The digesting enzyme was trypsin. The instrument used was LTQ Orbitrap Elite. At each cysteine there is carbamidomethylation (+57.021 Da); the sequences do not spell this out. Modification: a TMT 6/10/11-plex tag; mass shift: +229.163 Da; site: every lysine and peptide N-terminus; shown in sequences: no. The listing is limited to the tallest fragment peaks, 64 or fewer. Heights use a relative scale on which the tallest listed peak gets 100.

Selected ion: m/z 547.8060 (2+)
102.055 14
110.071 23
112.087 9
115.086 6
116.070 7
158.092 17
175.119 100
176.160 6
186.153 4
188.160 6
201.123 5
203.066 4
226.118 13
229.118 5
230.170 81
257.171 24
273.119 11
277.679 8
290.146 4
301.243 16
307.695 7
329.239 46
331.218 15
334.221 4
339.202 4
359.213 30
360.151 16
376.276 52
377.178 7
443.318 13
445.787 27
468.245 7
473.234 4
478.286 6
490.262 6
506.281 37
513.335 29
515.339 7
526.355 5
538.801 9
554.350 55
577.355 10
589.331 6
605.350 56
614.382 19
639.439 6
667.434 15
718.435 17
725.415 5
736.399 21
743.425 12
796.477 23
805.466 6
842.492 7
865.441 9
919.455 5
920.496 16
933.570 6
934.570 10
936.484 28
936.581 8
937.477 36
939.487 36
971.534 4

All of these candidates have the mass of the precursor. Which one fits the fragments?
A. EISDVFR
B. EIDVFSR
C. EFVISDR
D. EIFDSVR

C

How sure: 0.99
Ions assigned: y1 175.119 | y2 290.146 | y3 377.178 | y4 490.262 | y5 589.331 | y6 736.399 | b1 359.213 | b2 506.281 | b3 605.350 | b4 718.435 | b5 805.466 | b6 920.496 | y1-NH3 158.092 | y2-NH3 273.119 | y3-NH3 360.151 | y4-NH3 473.234 | a1 331.218 | a2 478.286 | a3 577.355 | prec-H2O 2+ 538.801 | immonium E 102.055 | immonium R-NH3 112.087 | intact tag 230.170